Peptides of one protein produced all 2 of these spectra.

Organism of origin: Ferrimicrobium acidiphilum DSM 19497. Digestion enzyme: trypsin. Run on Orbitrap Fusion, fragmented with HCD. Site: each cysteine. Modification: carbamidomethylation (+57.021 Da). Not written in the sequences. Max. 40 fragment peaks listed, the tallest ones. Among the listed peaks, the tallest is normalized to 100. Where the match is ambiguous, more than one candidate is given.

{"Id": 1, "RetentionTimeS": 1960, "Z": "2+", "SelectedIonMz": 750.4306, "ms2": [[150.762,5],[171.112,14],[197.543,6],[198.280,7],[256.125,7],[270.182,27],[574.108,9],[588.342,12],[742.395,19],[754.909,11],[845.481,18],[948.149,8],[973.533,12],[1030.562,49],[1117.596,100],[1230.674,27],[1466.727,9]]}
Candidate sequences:
1. VAVISGGASGLGLATAR: secure
Labelled peaks:
m/z 1117.596: y13+
m/z 1030.562: y12+
m/z 1230.674: y14+
m/z 270.182: b3+
m/z 742.395: b9+
m/z 845.481: y9+
m/z 171.112: b2+
m/z 588.342: y6+
m/z 973.533: y11+

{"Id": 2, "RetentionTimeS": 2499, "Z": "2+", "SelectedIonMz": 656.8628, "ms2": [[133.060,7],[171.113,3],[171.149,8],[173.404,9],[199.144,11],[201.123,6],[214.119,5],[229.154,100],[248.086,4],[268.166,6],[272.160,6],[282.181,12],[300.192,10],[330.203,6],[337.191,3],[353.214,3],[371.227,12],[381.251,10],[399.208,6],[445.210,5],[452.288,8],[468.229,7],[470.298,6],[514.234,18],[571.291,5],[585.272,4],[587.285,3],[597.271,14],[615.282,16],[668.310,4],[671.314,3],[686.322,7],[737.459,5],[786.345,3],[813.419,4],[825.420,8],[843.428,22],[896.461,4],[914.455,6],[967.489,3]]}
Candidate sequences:
1. VVTVAPGIMDTPL: secure
Labelled peaks:
m/z 229.154: y2+
m/z 843.428: y8+
m/z 514.234: PGIMD internal
m/z 615.282: PGIMDT internal
m/z 282.181: b3-H2O+
m/z 371.227: VTVA internal
m/z 199.144: b2+
m/z 300.192: b3+
m/z 381.251: b4-H2O+
m/z 171.149: a2+
m/z 825.420: y8-H2O+
m/z 452.288: b5-H2O+
m/z 470.298: b5+
m/z 272.160: TVA internal
m/z 201.123: VT internal
m/z 399.208: PGIM internal
m/z 330.203: y3+
m/z 268.166: VAP internal
m/z 737.459: b8+
m/z 896.461: y9-H2O+
m/z 171.113: VA internal

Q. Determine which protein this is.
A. 3-oxoacyl-[acyl-carrier-protein] reductase FabG (fabG1, A0A0D8FXX1).

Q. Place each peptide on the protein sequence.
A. VAVISGGASGLGLATAR (7-23), VVTVAPGIMDTPL (185-197).

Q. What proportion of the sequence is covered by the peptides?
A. Residue count: 30 covered of 254 total (12%).